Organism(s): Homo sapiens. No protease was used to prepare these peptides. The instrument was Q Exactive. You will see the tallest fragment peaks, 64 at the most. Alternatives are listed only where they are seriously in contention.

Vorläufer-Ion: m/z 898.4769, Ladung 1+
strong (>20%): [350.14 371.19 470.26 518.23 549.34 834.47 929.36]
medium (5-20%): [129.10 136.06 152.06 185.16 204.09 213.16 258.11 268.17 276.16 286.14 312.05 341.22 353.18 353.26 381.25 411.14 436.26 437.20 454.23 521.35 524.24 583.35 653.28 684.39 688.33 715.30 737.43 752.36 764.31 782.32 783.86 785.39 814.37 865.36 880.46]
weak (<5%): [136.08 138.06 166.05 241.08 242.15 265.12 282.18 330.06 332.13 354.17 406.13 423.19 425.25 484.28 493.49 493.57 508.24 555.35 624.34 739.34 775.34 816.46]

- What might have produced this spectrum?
  #1 LPGLPAPSM(ox) (secure, 99%)

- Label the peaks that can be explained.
  166.05 is y1 +M(ox) | 350.14 is y3 +PS | 518.23 is y5 +PA | 688.33 is y7 +GL | 785.39 is y8 +P | 268.17 is b3 +LPG | 381.25 is b4 +L | 549.34 is b6 +PA | 286.14 is y3-CH4SO | 332.13 is y3-H2O | 454.23 is y5-CH4SO | 624.34 is y7-CH4SO | 353.26 is a4 | 521.35 is a6 | 834.47 is prec-CH4SO | 880.46 is prec-H2O | 282.18 is int LPA | 353.18 is int PAPS | 436.26 is int PGLPA

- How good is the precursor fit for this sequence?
  With a calculated m/z of 898.4703, the error comes to +7.4 ppm.